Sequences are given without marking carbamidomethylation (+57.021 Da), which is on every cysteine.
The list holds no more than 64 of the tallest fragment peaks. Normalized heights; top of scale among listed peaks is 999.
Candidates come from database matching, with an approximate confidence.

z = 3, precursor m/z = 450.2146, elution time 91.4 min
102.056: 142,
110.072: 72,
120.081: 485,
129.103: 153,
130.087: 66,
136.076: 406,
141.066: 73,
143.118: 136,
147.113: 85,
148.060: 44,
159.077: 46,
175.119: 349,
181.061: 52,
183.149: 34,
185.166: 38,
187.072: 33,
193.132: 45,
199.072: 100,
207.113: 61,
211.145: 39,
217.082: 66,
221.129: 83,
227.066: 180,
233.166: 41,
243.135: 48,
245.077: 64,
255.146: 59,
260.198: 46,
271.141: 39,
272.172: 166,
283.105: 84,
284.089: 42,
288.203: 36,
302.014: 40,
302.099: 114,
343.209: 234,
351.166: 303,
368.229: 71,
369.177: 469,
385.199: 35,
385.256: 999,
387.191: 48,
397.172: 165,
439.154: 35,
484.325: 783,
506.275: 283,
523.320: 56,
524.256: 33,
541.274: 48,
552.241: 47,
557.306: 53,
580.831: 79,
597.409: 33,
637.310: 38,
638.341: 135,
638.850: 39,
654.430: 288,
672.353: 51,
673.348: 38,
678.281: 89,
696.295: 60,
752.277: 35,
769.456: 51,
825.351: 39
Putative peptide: DGEHLGSFYAPR (confidence 99%)
Mods: none
Calculated mass: 1347.6208 Da
Precursor error: +0.9 ppm
Explained intensity: 32%
Bonds covered: 8 of 11
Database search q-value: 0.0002
Protein match: Thiosulfate sulfurtransferase (TST, Q16762)
Protein positions: 100-111
Organism: Homo sapiens
Neutral mass: 1347.622 Da
Stretches of unproven order: D1-E3, G6-S7
Fragment matches: 102.056 [E immonium] | 110.072 [H immonium] | 120.081 [F immonium] | 136.076 [Y immonium] | 175.119 [y_1] | 255.146 [y_2-17] | 272.172 [y_2] | 284.089 [b_3-18] | 302.099 [b_3] | 343.209 [y_3] | 439.154 [b_4] | 506.275 [y_4] | 552.241 [b_5] | 678.281 [b_7-18] | 696.295 [b_7] | 825.351 [b_8-18]

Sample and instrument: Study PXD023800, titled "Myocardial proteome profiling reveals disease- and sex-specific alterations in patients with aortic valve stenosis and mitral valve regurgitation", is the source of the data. This one is from Homo sapiens. The sample: run type: pooled QC; method: Q Exactive HF-X, label-free data-dependent acquisition, unfractionated. The protein sample was treated with trypsin for digestion. Fragmentation type: HCD.